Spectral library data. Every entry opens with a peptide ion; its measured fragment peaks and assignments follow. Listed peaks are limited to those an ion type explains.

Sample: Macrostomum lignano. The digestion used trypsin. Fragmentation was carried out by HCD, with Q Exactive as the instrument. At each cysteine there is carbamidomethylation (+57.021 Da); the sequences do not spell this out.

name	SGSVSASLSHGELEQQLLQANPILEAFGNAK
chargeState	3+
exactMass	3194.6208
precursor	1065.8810
ProductMz, rel_int, annotation
101.07, 7323, immonium Q
110.07, 5458, immonium H
120.08, 9301, immonium F
129.10, 9662, y1-H2O+
130.09, 1462, y1-NH3+
145.06, 1444, b2+
147.11, 2361, y1+
200.14, 2079, y2-H2O+
201.12, 1764, y2-NH3+
214.08, 4482, b3-H2O+
218.15, 3398, y2+
232.09, 3330, b3+
283.14, 1277, int(ANP)
303.17, 1844, a4+
313.15, 3171, b4-H2O+
313.19, 2001, int(LQA)
314.15, 2201, int(QAN)
314.17, 1374, int(LEA)
315.17, 1359, y3-NH3+
324.23, 2215, int(PIL)
325.19, 3742, int(NPI)
331.16, 1446, b4+
332.19, 2778, y3+
353.18, 2097, int(LEQ-H2O)
355.23, 2326, int(QLL)
370.21, 1651, int(QQL)
371.19, 1407, int(LEQ)
389.21, 8603, y4+
400.18, 2096, b5-H2O+
453.27, 3652, int(PILE)
499.25, 1383, int(LEQQ)
519.25, 1321, y5-NH3+
524.31, 1588, int(PILEA)
530.29, 1837, y10++
536.28, 7704, y5+
607.32, 9052, y6+
671.32, 2478, b14++
735.35, 2369, b15++
736.36, 5507, y7+
790.87, 1798, b16-NH3++
799.38, 3374, b16++
849.45, 4282, y8+
855.91, 2042, b17++
1059.58, 9999, y10+
1099.50, 1612, b12+
1173.63, 2766, y11+
1244.66, 1948, y12+
1372.72, 1316, y13+
$$$$
Estimated confidence: 99%

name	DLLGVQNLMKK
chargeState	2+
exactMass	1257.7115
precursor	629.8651
ProductMz, rel_int, annotation
101.07, 397, immonium Q
104.05, 377, immonium M
129.10, 2995, y1-H2O+
130.09, 768, y1-NH3+
143.12, 2350, int(LG-CO)
147.11, 655, y1+
157.10, 301, int(GV)
171.11, 1170, int(LG)
199.18, 373, int(LL-CO)
200.14, 210, int(VQ-CO)
201.12, 9999, a2+
227.17, 342, int(LL)
228.13, 628, int(VQ)
229.12, 3679, b2+
243.11, 355, int(QN)
257.20, 192, y2-H2O+
260.14, 402, int(MK)
275.21, 756, y2+
284.20, 522, int(LLG)
324.19, 220, b3-H2O+
342.20, 433, b3+
356.19, 433, int(QNL)
359.17, 175, int(NLM)
398.24, 175, int(LGVQ)
399.20, 262, int(GVQN)
399.22, 622, b4+
406.25, 759, y3+
430.75, 275, y7++
459.27, 537, y8++
498.29, 173, b5+
515.81, 1023, y9++
519.33, 238, y4+
633.37, 494, y5+
744.41, 532, y6-NH3+
761.43, 796, y6+
860.50, 400, y7+
900.50, 193, y8-NH3+
917.52, 2145, y8+
1030.61, 634, y9+
$$$$
Estimated confidence: 99%

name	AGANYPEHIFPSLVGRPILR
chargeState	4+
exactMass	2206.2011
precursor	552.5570
ProductMz, rel_int, annotation
101.07, 3159, a2+
102.06, 716, immonium E
110.07, 6908, immonium H
120.08, 9999, immonium F
129.07, 5078, b2+
129.10, 3515, int(VG-CO)
136.08, 7431, immonium Y
157.10, 532, int(VG)
158.09, 547, y1-NH3+
173.13, 1235, int(SL-CO)
175.12, 3908, y1+
183.11, 439, int(SL-H2O)
183.15, 1057, int(PI-CO)
186.09, 1393, int(AN)
199.11, 1087, int(PE-CO)
200.10, 937, b3+
201.12, 946, int(SL)
211.14, 664, int(PI)
223.16, 1670, int(HI-CO)
227.10, 775, int(PE)
243.11, 1117, int(GAN)
249.10, 922, int(EH-H2O)
251.15, 1609, int(HI)
267.11, 991, int(EH)
288.20, 534, y2+
364.16, 2042, int(PEH)
498.34, 699, y4+
502.31, 2110, y13+++
505.83, 1065, y9++
545.84, 543, y10-NH3++
554.35, 4106, y10++
577.67, 1416, y15+++
624.31, 463, int(PEHIF)
627.89, 5117, y11++
632.03, 730, y16+++
670.04, 468, y17+++
684.43, 4760, y12++
752.96, 3310, y13++
817.47, 740, y14++
866.01, 2060, y15++
1090.67, 699, y10-NH3+
1237.74, 442, y11-NH3+
$$$$
Estimated confidence: 99%